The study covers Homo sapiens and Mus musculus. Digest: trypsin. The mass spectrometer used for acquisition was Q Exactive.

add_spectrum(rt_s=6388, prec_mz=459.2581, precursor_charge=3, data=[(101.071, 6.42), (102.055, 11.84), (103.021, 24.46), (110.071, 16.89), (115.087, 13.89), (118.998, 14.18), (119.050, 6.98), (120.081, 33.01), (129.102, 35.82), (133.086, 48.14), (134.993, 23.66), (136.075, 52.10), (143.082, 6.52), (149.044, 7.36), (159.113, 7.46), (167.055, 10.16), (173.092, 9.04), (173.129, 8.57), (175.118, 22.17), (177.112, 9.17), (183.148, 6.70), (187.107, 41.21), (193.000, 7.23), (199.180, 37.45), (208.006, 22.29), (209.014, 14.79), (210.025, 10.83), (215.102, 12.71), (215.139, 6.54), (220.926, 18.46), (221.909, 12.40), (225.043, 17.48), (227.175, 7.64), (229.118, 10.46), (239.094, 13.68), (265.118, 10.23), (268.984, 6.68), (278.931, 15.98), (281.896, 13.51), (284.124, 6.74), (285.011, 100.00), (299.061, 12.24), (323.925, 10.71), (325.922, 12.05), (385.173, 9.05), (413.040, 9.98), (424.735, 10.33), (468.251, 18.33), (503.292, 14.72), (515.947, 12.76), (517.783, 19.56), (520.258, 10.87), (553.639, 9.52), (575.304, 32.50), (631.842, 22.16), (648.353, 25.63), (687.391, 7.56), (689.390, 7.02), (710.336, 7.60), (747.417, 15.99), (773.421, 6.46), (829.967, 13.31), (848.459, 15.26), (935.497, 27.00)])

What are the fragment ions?
| m/z | ion |
|---|---|
| 102.055 | E immonium |
| 175.118 | y1 |
| 199.180 | a2 |
| 227.175 | b2 |
| 424.735 | y7²⁺ |
| 468.251 | y8²⁺ |
| 517.783 | y9²⁺ |
| 520.258 | y4 |
| 575.304 | y10²⁺ |
| 631.842 | y11²⁺ |
| 648.353 | y5 |
| 747.417 | y6 |
| 848.459 | y7 |
| 935.497 | y8 |

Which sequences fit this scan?
IIDVSTVKELCR
Estimated probability: 99%